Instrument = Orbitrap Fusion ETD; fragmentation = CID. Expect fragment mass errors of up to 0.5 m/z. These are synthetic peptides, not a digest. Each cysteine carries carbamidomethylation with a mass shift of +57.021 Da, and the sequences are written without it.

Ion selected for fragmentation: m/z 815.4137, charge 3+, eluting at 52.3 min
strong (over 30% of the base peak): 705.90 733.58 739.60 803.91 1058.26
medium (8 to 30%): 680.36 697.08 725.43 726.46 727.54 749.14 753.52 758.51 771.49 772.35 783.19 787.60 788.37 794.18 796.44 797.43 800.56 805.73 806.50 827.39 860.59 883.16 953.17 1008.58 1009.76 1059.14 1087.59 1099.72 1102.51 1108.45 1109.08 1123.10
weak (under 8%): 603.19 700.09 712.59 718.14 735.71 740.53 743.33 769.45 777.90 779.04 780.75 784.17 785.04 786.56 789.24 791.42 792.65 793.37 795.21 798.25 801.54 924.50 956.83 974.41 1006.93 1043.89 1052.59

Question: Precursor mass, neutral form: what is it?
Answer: 2443.219 Da [(m/z − 1.00728) × 3].

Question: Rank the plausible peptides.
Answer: LDTPLGQTLIRM(ox)DFFFTEGAR
ID confidence: 99%
Alternatives: n/a

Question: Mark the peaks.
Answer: 680.36 = y_6, 827.39 = y_7, 974.41 = y_8, 697.08 = y_11++, 753.52 = y_12++, 860.59 = y_14++, 924.50 = y_15++, 953.17 = y_16++, 1058.26 = y_18++, 705.90 = y_18+++, 1108.45 = y_19++, 739.60 = y_19+++, 725.43 = b_7, 1052.59 = b_10, 883.16 = b_15++